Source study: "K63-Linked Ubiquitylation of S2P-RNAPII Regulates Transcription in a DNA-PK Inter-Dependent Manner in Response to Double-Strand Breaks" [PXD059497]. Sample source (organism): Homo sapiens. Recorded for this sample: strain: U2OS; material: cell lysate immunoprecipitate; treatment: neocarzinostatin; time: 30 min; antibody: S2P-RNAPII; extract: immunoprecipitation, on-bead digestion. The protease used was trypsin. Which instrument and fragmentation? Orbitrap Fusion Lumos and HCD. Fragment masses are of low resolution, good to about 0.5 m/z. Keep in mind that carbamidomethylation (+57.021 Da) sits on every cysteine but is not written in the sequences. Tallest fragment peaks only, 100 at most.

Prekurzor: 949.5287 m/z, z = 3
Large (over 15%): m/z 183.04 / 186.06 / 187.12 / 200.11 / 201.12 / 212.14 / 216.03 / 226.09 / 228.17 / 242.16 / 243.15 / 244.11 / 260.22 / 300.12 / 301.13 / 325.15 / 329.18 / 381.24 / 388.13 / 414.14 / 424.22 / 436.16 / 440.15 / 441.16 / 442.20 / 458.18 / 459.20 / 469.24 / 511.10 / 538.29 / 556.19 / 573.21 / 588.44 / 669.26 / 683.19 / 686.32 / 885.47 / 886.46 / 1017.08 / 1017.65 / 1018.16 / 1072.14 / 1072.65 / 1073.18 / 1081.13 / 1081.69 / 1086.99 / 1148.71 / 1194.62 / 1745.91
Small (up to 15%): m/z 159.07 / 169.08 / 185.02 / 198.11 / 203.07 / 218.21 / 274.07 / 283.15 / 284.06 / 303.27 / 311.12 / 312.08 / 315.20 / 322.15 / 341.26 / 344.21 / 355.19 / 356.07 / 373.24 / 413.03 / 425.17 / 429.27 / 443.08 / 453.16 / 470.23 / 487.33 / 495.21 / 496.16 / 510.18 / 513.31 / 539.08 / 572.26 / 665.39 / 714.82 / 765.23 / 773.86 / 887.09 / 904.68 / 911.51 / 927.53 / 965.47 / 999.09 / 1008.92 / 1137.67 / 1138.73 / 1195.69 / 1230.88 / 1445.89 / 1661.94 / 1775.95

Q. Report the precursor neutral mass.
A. Take the m/z, subtract 1.00728, multiply what remains by 3, and you get 2845.564 Da.

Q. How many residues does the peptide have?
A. A total of 26 residues.

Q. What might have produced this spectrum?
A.
1. SGENANIQPNIQLILRAEPTVTNILK (prob. 99%)

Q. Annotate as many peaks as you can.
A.
260.22	y2
373.24	y3
487.33	y4
588.44	y5
885.47	y8
1017.08	y18++
1137.67	y20++
1194.62	y21++
274.07	b3
388.13	b4
459.20	b5
573.21	b6
686.32	b7
242.16	y2-H2O
243.15	y2-NH3
355.19	y3-H2O
469.24	y4-H2O
441.16	b5-H2O
442.20	b5-NH3
556.19	b6-NH3
911.51	b9 or y16++

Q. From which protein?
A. Mediator of RNA polymerase II transcription subunit 24 (MED24, O75448), residues 397 to 422.

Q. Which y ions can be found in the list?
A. y2, y3, y4, y5, y8, y18, y20 and y21.

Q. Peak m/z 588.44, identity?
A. What appears at m/z 588.44 is y5, namely the last 5 residues (TNILK), charge 1+.

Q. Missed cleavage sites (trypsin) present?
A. 1; cleavage was missed after R16.